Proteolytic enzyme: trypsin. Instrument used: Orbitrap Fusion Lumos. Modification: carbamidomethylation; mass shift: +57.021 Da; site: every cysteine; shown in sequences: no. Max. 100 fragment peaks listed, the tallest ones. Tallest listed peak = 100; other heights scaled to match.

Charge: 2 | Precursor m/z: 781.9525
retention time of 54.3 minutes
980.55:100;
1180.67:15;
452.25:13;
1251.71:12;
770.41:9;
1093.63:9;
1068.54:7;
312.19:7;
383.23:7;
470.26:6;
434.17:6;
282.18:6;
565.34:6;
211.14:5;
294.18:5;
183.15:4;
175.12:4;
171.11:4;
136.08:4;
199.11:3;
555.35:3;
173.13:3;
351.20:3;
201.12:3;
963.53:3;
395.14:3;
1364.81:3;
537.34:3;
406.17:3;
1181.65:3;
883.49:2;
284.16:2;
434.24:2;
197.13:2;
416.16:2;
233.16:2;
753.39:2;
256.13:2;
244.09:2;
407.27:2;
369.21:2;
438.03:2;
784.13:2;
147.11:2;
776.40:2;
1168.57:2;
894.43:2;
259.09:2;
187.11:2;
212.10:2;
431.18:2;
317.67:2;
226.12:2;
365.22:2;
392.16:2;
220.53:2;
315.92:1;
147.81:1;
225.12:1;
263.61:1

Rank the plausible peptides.
- TPIASIPLPGNEVVR	0.99

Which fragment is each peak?
a2 171.11
int(SI-CO) 173.13
y1 175.12
int(PI-CO) 183.15
b2 199.11
int(SI) 201.12
int(PI) 211.14
int(NE) 244.09
int(PIA) 282.18
b3-H2O 294.18
b3 312.19
b4-H2O 365.22
int(PIAS) 369.21
b4 383.23
b5-H2O 452.25
b5 470.26
b6-H2O 565.34
y7-NH3 753.39
y7 770.41
y9-NH3 963.53
y9 980.55
y10 1093.63
y11 1180.67
y12 1251.71

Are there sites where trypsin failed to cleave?
It has none.

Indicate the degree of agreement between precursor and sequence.
The mass error is +4.9 ppm, as the calculated m/z is 781.9487.

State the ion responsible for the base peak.
The peak at m/z 980.55 is the ion y9, which here means the last 9 residues (PLPGNEVVR), charge 1+.

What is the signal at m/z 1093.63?
The peak at m/z 1093.63 is y10: the last 10 residues (IPLPGNEVVR), charge 1+.